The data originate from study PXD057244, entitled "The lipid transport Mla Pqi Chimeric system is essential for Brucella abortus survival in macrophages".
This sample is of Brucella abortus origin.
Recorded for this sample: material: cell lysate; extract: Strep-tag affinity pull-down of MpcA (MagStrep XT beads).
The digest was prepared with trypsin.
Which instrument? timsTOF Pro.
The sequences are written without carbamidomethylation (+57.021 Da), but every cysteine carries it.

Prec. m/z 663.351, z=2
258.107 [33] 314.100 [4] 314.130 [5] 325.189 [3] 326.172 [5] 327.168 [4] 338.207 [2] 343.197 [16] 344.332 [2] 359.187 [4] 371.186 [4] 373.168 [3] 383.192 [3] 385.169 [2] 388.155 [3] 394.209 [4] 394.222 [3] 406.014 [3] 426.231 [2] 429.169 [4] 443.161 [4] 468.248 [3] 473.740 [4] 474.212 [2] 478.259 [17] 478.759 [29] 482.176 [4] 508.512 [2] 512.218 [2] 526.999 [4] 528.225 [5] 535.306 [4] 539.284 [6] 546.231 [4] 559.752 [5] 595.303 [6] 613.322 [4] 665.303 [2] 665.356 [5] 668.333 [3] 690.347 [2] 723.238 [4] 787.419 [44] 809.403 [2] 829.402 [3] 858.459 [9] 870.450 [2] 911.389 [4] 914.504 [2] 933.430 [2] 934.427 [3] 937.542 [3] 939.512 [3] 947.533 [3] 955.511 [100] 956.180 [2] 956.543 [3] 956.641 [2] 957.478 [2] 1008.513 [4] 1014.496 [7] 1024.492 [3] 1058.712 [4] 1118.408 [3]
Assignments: [(787.419, "y7"), (394.209, "y7++"), (858.459, "y8 +A"), (955.511, "y9 +P"), (478.259, "y9++"), (258.107, "b3 +ADA"), (468.248, "b5 +IP"), (539.284, "b6 +A")]
Candidates:
#1 ADAIPAPSEDVLK (fairly confident, 90%)
Mods: none
Molecular formula: C58H96N14O21
Calculated mass: 1324.6874 Da
Intensity explained: 49%
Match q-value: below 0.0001
From protein: Parvulin-like PPIase (BruAb1_1145, Q57D00)
Protein positions: 202-214